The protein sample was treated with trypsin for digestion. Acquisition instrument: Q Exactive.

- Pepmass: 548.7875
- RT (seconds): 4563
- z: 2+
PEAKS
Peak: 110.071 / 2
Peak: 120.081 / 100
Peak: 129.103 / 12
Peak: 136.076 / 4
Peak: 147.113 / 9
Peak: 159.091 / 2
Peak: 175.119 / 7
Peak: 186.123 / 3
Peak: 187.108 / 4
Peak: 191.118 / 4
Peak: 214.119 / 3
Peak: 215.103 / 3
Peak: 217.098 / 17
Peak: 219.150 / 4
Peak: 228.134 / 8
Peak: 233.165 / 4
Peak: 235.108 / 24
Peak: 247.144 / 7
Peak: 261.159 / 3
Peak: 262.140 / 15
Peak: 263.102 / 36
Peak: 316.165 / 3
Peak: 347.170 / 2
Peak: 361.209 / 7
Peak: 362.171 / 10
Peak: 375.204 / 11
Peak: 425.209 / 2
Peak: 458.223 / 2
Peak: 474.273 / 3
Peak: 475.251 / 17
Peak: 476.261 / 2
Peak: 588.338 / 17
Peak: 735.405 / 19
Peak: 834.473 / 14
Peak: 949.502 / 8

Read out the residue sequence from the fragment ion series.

The precursor has m/z 548.7875 and charge 2+, which gives a neutral mass of 1095.560 Da.

Beginning at water plus a proton (19.018), read the y ions from the C-terminus:
y1 147.113: +128.095 = K
y2 262.140: +115.027 = D
y3 361.209: +99.069 = V
y4 475.251: +114.042 = N
y5 588.338: +113.087 = L/I
y6 735.405: +147.067 = F
y7 834.473: +99.068 = V
y8 949.502: +115.029 = D
What is left from the last y ion to MH+: 147.07 = F

b ions, from the N-terminus, starting at a proton (1.007):
b2 263.102: +262.095 = possibly D + F, or M + M
b3 362.171: +99.069 = V

The peptide in the match is FDVFLNVDK, at 1095.560 Da by calculation. Telling L from I takes more than these masses.

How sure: 99%
Peak identities: imm F at 120.081 | y1-H2O at 129.103 | y1 at 147.113 | int NV-CO at 186.123 | int DV-CO at 187.108 | int NV at 214.119 | int DV at 215.103 | int VF-CO at 219.150 | int LN at 228.134 | int FL-CO at 233.165 | a2 at 235.108 | int VF at 247.144 | int FL at 261.159 | y2 at 262.140 | b2 at 263.102 | y3 at 361.209 | b3 at 362.171 | int FLN at 375.204 | y4-NH3 at 458.223 | int VFLN at 474.273 | y4 at 475.251 | y5 at 588.338 | y6 at 735.405 | y7 at 834.473 | y8 at 949.502